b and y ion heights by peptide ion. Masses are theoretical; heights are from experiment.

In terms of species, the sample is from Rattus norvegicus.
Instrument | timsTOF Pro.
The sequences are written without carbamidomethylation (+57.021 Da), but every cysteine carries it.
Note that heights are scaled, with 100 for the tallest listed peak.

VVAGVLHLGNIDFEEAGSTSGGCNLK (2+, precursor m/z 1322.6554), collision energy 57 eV
374.240; I=60 <y3>
648.313; I=62 <y6>
676.414; I=72 <b7>
789.498; I=28 <b8>
846.520; I=38 <b9>
960.562; I=100 <b10>
1051.484; I=77 <y11>
1073.647; I=54 <b11>
1464.785; I=26 <b14>

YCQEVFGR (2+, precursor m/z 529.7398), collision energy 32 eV
324.101; I=32 <b2>
379.209; I=56 <y3>
478.277; I=33 <y4>
581.202; I=32 <b4>
607.320; I=100 <y5>
680.271; I=22 <b5>
735.378; I=34 <y6>
895.409; I=72 <y7>

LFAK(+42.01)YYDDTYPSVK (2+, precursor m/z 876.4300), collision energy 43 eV
261.160; I=66 <b2>
332.197; I=41 <b3>
333.213; I=27 <y3>
430.266; I=85 <y4>
502.302; I=100 <b4>
593.329; I=47 <y5>
665.366; I=55 <b5>
694.377; I=75 <y6>
809.404; I=16 <y7>
828.429; I=90 <b6>
924.431; I=47 <y8>
943.456; I=18 <b7>
1058.483; I=48 <b8>
1087.494; I=39 <y9>
1159.531; I=45 <b9>
1250.558; I=56 <y10>
1420.663; I=55 <y11>
1491.700; I=50 <y12>

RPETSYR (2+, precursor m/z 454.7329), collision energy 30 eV
338.182; I=70 <y2>
383.204; I=100 <b3>
425.214; I=38 <y3>
484.251; I=64 <b4>
526.262; I=70 <y4>
571.283; I=84 <b5>
655.305; I=57 <y5>
734.347; I=49 <b6>
752.357; I=43 <y6>

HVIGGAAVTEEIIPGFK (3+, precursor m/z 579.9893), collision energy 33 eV
237.135; I=40 <b2>
294.181; I=32 <y2>
350.219; I=50 <b3>
351.203; I=41 <y3>
407.240; I=40 <b4>
448.255; I=96 <y4>
464.262; I=30 <b5>
532.772; I=48 <b11++>
535.299; I=26 <b6>
561.340; I=22 <y5>
589.314; I=36 <b12++>
606.336; I=100 <b7>
666.364; I=44 <y13++>
674.424; I=20 <y6>
705.404; I=34 <b8>
803.466; I=62 <y7>
932.509; I=5 <y8>
935.495; I=14 <b10>
1033.556; I=12 <y9>
1064.537; I=15 <b11>